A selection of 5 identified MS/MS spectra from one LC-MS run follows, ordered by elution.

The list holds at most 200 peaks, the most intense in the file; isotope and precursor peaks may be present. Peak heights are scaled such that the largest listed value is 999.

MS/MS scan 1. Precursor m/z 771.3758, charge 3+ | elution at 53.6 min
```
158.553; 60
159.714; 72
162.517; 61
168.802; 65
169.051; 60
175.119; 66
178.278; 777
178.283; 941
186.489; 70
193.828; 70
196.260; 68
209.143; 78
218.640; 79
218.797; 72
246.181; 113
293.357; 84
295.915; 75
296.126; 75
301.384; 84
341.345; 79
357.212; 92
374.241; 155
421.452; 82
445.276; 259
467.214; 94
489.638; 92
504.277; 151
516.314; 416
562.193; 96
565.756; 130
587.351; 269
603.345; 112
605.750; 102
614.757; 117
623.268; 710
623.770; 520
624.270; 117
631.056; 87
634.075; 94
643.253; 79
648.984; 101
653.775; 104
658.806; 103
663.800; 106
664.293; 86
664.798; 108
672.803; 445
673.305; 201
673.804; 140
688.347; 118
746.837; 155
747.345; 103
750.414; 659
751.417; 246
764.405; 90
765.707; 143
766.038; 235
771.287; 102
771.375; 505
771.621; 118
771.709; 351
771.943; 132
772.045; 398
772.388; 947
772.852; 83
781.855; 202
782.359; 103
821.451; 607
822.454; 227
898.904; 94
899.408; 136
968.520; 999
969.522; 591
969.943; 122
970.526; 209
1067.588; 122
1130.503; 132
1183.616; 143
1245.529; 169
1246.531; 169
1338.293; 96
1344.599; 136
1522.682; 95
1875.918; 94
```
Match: FVHGAATSC[+71.0371]NADVFAYAAAQVK (prob. 0.90)
Protein: Xylose isomerase (xylA, P0CI80)
Organism: Bacillus subtilis
What each peak is:
mz,ion
246.181,y2+
357.212,y3-NH3+
374.241,y3+
445.276,y4+
516.314,y5+
565.756,b11++
587.351,y6+
614.757,b12-NH3++
623.268,b12++
623.770,b12++ iso1
624.270,b12++ iso2
663.800,b13-H2O++
664.293,b13-NH3++
664.798,b13-NH3++ iso1
672.803,b13++
673.305,b13++ iso1
673.804,b13++ iso2
750.414,y7+
751.417,y7+ iso1
765.707,precursor-NH3+++
766.038,precursor-NH3+++ iso1
771.375,precursor+++
771.709,precursor+++ iso1
772.045,precursor+++ iso2
781.855,b15++
782.359,b15++ iso1
821.451,y8+
822.454,y8+ iso1
898.904,b17++
899.408,b17++ iso1
968.520,y9+
969.522,y9+ iso1
969.943,b19++
970.526,y9+ iso2
1067.588,y10+
1130.503,b11+
1245.529,b12+
1246.531,b12+ iso1
1344.599,b13+

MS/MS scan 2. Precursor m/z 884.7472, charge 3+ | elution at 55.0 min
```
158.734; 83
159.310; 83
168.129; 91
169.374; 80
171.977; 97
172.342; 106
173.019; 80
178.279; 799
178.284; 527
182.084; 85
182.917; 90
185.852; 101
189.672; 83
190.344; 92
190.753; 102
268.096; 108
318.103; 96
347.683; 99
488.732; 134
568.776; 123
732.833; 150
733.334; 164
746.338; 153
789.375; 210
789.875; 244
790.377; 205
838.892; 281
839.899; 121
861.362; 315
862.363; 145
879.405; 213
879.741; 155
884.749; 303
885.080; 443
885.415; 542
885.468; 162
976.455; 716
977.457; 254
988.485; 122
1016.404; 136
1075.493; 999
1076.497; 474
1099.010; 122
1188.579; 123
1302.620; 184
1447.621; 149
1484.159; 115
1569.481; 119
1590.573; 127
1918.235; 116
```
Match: VM[+15.9949]HTTYLNPYNNITIDGTYYDK (prob. 0.90)
Modifications: oxidation on M2
Elemental formula: C119H174N28O39S
Mass error: -0.6 ppm
Intensity explained: 58%
Protein: Flagellar protein FliT (fliT, P39740)
Organism: Bacillus subtilis
What each peak is:
mz,ion
488.732,b8++
732.833,b12++
733.334,b12++ iso1
746.338,y6+
789.375,b13++
789.875,b13++ iso1
790.377,b13++ iso2
838.892,y14++
861.362,y7+
862.363,y7+ iso1
884.749,precursor+++
885.080,precursor+++ iso1
885.415,precursor+++ iso2
976.455,b8+
977.457,b8+ iso1
1075.493,y9+
1076.497,y9+ iso1
1188.579,y10+
1302.620,y11+
1447.621,b12-NH3+

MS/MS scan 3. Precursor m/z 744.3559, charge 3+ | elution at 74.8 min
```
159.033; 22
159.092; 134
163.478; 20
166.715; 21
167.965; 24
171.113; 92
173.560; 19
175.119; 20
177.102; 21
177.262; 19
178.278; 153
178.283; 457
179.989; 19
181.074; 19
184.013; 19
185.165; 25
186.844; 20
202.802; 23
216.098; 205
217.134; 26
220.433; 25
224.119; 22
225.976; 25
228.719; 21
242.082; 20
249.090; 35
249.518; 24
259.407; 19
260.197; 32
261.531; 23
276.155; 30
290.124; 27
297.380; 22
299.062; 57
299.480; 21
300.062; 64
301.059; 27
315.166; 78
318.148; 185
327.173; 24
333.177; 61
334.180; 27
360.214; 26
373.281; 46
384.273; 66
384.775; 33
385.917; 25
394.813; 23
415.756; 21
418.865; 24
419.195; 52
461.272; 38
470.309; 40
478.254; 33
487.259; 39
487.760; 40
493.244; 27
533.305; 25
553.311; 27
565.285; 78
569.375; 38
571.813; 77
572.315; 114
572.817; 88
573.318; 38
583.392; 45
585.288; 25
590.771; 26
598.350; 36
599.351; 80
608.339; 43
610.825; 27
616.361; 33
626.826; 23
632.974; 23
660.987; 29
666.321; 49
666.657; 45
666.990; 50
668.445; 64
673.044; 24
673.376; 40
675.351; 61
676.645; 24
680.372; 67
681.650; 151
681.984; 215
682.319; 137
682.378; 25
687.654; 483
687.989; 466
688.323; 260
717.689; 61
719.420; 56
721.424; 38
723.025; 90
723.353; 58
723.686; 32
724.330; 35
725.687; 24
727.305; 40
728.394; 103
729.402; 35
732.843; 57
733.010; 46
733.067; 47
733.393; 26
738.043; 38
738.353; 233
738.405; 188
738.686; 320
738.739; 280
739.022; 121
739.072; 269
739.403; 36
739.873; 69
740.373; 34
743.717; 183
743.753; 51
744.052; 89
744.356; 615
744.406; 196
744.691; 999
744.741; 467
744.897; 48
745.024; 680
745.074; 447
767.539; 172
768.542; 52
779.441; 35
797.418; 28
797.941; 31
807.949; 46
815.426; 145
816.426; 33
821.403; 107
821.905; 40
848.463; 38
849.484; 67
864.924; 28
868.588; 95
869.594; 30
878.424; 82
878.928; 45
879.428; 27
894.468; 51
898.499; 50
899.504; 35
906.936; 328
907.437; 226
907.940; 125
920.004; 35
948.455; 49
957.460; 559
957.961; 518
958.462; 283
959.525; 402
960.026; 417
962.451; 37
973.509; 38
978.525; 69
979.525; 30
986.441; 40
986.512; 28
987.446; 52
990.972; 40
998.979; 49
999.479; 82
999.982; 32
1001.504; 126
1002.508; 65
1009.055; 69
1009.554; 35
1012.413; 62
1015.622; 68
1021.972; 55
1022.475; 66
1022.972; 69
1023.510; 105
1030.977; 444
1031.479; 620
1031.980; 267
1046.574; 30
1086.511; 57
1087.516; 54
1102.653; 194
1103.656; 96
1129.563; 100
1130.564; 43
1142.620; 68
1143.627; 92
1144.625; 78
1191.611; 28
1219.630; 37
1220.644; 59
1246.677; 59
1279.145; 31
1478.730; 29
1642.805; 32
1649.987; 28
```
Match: GIM[+15.9949]TGNYEEEIEQLFKGEK (prob. 0.99)
Modifications: oxidation on M3
Elemental formula: C97H151N23O35S
Mass error: -0.2 ppm
Intensity explained: 48%
Protein: Methylthioribose-1-phosphate isomerase (mtnA, O31662)
Organism: Bacillus subtilis
What each peak is:
mz,ion
171.113,b2+
276.155,y2+
315.166,y3-H2O+
318.148,b3+
333.177,y3+
334.180,y3+ iso1
419.195,b4+
461.272,y4+
608.339,y5+
610.825,y10++
675.351,y11++
687.654,y17+++
687.989,y17+++ iso1
688.323,y17+++ iso2
721.424,y6+
723.025,precursor-CH4SO+++
723.353,precursor-CH4SO+++ iso1
723.686,precursor-CH4SO+++ iso2
738.353,precursor-H2O+++
738.686,precursor-H2O+++ iso1
739.022,precursor-H2O+++ iso2
739.873,y12++
740.373,y12++ iso1
744.356,precursor+++
744.691,precursor+++ iso1
745.024,precursor+++ iso2
821.403,y13++
821.905,y13++ iso1
849.484,y7+
878.424,y14++
878.928,y14++ iso1
879.428,y14++ iso2
906.936,y15++
907.437,y15++ iso1
907.940,y15++ iso2
948.455,y16-H2O++
957.460,y16++
957.961,y16++ iso1
958.462,y16++ iso2
978.525,y8+
979.525,y8+ iso1
998.979,y17-CH4SO++
999.479,y17-CH4SO++ iso1
999.982,y17-CH4SO++ iso2
1021.972,y17-H2O++
1022.475,y17-H2O++ iso1
1022.972,y17-H2O++ iso2
1030.977,y17++
1031.479,y17++ iso1
1031.980,y17++ iso2
1220.644,y10+
1478.730,y12+

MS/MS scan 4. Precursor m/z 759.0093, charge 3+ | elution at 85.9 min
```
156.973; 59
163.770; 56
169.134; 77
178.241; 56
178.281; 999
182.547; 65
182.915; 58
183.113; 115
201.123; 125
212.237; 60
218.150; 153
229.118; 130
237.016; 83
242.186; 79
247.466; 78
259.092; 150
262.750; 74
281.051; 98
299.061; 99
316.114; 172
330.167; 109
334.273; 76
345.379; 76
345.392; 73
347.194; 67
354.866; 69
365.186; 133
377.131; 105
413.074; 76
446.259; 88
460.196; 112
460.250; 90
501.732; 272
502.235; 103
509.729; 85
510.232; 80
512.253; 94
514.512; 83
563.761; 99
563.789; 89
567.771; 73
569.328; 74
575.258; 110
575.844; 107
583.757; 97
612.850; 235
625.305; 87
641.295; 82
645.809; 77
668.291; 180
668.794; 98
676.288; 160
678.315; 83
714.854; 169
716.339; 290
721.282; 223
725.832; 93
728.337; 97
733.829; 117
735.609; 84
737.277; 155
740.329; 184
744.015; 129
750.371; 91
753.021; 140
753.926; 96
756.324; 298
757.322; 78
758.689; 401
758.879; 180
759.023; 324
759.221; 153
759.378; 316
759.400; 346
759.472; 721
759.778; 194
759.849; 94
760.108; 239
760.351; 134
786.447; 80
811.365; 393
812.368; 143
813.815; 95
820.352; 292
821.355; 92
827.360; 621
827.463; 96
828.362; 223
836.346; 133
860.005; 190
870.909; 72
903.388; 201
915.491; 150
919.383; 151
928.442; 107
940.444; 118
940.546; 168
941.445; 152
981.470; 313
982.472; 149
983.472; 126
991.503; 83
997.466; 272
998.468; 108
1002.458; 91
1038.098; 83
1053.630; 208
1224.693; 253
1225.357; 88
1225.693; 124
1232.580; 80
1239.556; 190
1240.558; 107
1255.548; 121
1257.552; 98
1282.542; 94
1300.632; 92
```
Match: C[+71.0371]MAC[+71.0371]AVVTVEEGIADEFM[+15.9949]AK (prob. 0.90)
Protein: Malonate-semialdehyde dehydrogenase (iolA, P42412)
Organism: Bacillus subtilis
What each peak is:
mz,ion
201.123,y2-NH3+
218.150,y2+
316.114,internal-EEG
330.167,internal-TVE
365.186,y3+
377.131,b3+
512.253,y4+
563.761,y10++
641.295,y5+
721.282,b6+
728.337,y13++
756.324,y6+
757.322,y6+ iso1
820.352,b7+
821.355,b7+ iso1
827.360,y7+
828.362,y7+ iso1
903.388,b8-H2O+
940.444,y8+
997.466,y9+
998.468,y9+ iso1
1002.458,b9-H2O+
1255.548,y11+

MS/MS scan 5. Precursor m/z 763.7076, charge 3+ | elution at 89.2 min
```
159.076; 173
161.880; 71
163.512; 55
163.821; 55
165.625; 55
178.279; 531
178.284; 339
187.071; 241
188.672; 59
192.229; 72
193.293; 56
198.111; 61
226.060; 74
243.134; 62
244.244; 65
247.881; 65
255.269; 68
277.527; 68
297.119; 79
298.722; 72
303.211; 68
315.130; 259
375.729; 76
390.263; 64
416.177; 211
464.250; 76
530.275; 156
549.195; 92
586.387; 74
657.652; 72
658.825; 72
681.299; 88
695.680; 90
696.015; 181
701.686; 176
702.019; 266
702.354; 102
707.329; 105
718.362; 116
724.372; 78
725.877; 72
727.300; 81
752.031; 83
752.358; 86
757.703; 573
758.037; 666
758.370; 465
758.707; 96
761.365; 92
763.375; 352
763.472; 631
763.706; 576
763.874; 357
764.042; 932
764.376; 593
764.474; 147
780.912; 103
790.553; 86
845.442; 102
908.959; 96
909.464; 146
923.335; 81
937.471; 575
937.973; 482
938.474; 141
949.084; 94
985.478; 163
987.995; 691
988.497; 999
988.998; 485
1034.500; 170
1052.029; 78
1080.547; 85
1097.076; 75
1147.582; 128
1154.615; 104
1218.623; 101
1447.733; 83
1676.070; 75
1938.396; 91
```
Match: DAQTGEQIEVALDEFIHVM[+15.9949]K (prob. 0.90)
Modifications: oxidation on M19
Elemental formula: C99H157N25O35S
Mass error: +0.7 ppm
Intensity explained: 62%
Protein: Histidine--tRNA ligase (hisS, O32039)
Organism: Bacillus subtilis
What each peak is:
mz,ion
159.076,a2+
187.071,b2+
297.119,b3-H2O+
315.130,b3+
416.177,b4+
530.275,y4+
701.686,y18+++
702.019,y18+++ iso1
702.354,y18+++ iso2
757.703,precursor-H2O+++
758.037,precursor-H2O+++ iso1
758.370,precursor-H2O+++ iso2
758.707,precursor-H2O+++ iso3
763.706,precursor+++
764.042,precursor+++ iso1
764.376,precursor+++ iso2
908.959,y15++
909.464,y15++ iso1
937.471,y16++
937.973,y16++ iso1
938.474,y16++ iso2
987.995,y17++
988.497,y17++ iso1
988.998,y17++ iso2
1034.500,y8+
1052.029,y18++
1147.582,y9+
1154.615,y10-CH4SO+
1218.623,y10+

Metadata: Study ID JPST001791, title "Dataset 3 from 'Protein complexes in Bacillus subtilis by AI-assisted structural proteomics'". The sample was obtained from Bacillus subtilis subsp. subtilis str. 168. In-cell crosslinking mass spectrometry with the cleavable crosslinker DSSO was used to map protein-protein interactions in Bacillus subtilis. For this dataset the soluble proteome of crosslinked cells was separated by protein size exclusion chromatography into pools, each digested, with crosslinked peptides enriched and fractionated by cation exchange and peptide size exclusion chromatography before LC-MS; results were used to validate AlphaFold-Multimer models. Sample details: strain: 168; material: cells, soluble proteome; treatment: in-cell crosslinking with DSSO; extract: crosslinked peptides enriched by cation exchange and size exclusion chromatography. enzyme=trypsin. Spectrometer: Orbitrap Fusion Lumos.